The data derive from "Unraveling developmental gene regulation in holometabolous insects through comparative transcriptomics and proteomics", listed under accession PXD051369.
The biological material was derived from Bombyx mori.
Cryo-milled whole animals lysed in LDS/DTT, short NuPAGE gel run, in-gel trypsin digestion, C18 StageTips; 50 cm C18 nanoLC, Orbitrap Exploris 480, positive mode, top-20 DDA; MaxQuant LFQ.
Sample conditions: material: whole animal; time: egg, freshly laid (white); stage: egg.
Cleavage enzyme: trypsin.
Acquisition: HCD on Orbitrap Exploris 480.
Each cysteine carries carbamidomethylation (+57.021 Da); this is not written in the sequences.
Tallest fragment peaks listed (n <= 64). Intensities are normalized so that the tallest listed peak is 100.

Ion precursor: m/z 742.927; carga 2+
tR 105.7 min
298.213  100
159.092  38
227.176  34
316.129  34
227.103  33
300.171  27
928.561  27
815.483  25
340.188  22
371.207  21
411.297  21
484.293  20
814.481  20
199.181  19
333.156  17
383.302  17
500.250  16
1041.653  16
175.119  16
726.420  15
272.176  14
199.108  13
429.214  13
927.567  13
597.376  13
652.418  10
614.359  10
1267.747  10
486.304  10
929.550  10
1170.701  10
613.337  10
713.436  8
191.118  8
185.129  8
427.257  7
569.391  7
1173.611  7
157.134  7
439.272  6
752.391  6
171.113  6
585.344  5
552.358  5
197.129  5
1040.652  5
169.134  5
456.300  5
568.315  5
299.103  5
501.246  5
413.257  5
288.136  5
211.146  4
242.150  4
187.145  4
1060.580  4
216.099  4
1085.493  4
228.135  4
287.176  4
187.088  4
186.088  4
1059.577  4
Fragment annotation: {"y1": 175.119, "a2": 191.118, "y4": 486.304, "y10 2+": 585.344, "y5": 614.359, "y6": 713.436, "y7": 814.481, "y8": 927.567, "y9": 1040.652}
Peptide matches:
1. AFPELLTVQPTIR (90%)
Modified residues: none; Formula: C69H113N17O19; Calculated monoisotopic mass: 1483.8399 Da; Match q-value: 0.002; Protein's organism: Bombyx mori